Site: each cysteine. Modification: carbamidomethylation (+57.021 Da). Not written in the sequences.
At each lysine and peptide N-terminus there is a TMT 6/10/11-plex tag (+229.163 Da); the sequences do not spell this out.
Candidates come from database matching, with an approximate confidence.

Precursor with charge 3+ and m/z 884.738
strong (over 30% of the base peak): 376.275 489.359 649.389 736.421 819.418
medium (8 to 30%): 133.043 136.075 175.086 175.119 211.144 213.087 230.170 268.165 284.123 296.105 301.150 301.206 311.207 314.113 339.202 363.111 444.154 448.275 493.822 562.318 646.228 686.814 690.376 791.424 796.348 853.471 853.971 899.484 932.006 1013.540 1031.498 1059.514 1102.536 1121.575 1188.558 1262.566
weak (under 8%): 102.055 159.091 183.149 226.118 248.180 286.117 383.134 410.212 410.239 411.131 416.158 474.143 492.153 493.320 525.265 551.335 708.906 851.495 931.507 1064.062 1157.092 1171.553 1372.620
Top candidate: AFNQEPDACW[Oxidation]ECYSCIK
P(correct): 90%
Next best: none close
Formula: C109[13C]8H172N26[15N]2O36S3 | Calculated monoisotopic mass: 2651.1860 Da | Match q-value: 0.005 | Protein: Adenylyl-sulfate reductase subunit beta (aprB, A0A6P1ZM66) | Organism: Oceanidesulfovibrio marinus | Order taken from the database: P6-D7
Explained peaks: 376.275: y1; 489.359: y2; 649.389: y3; 736.421: y4; 899.484: y5; 1059.514: y6; 1188.558: y7; 301.206: b1; 448.275: b2; 562.318: b3; 690.376: b4; 819.418: b5; 1031.498: b7; 1102.536: b8; 1262.566: b9; 1372.620: y8-H2O; 686.814: y8-H2O(2+); 791.424: a5; 213.087: int PD; 284.123: int PDA; 363.111: int CW[Oxidation]; 411.131: int CYS; 444.154: int PDAC; 474.143: int CW[Oxidation]E-H2O; 492.153: int CW[Oxidation]E; 646.228: int PDACW[Oxidation]; 102.055: imm(E); 133.043: imm(C(cam)); 136.075: imm(Y); 159.091: imm(W); 230.170: whole tag

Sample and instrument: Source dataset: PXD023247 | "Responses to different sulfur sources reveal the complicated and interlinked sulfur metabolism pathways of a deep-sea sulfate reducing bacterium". Sample organism: Oceanidesulfovibrio marinus. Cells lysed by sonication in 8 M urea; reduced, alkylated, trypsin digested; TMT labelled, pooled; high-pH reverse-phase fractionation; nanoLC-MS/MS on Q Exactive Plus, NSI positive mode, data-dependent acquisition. Sample conditions: run type: fraction series; strain: CS1; material: cells. Enzyme used for proteolysis: trypsin. Peptides were fragmented with HCD and the spectra were recorded on Q Exactive Plus.